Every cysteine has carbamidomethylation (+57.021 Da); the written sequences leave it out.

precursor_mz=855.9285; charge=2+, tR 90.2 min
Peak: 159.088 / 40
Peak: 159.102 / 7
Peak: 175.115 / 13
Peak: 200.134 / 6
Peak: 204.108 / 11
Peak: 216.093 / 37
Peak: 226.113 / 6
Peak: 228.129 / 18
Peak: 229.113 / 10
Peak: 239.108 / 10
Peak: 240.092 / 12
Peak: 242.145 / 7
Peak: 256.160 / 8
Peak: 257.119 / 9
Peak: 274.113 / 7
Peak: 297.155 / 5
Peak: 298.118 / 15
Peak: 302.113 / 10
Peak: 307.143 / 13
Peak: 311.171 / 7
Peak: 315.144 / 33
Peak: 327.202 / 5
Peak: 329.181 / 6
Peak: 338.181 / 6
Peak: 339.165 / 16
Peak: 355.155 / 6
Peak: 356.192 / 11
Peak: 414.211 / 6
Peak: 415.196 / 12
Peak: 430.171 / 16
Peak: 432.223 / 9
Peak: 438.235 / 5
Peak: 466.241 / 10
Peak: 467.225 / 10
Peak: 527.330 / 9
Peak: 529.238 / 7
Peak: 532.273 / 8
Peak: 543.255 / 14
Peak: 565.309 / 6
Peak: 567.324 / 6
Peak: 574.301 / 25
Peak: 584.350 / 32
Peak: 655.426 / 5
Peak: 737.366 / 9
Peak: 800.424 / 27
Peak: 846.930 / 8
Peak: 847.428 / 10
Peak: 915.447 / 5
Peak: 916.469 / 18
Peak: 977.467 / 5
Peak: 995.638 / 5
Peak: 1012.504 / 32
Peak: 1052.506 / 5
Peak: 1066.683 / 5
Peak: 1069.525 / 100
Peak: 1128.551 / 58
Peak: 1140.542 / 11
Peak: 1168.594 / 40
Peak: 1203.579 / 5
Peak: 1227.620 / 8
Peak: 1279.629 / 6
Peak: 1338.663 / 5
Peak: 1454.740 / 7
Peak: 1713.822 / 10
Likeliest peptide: IDWQVGPDSEPAQLR (high, 99%)
Molecular formula: C75H115N21O25
Calculated monoisotopic mass: 1709.8373 Da
Bond coverage: 7 of 14
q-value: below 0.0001
Protein match: Lipoprotein (SPO2776, Q5LPS3)
Location: 98-112
Observed mass: 1709.842 Da
Interpreted peaks: 584.350 = y5, 800.424 = y7, 915.447 = y8, 1012.504 = y9, 1069.525 = y10, 1168.594 = y11, 415.196 = b3, 543.255 = b4, 567.324 = y5-NH3, 1052.506 = y10-NH3, 1279.629 = y12-NH3, 297.155 = int. PAQ, 414.211 = int. WQV, 430.171 = int. DWQ, 529.238 = int. DWQV
Probable co-eluting peptide: QQVQVPDGLVDEVER, 2+, precursor 855.93. Ions: 356.192 = b3, 532.273 = y4, 916.469 = y8, 1128.551 = y10, 1227.620 = y11, 1454.740 = y13

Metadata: The study covers Alteromonas macleodii and Ruegeria pomeroyi DSS-3. The protease here was trypsin. Instrument: Orbitrap Fusion.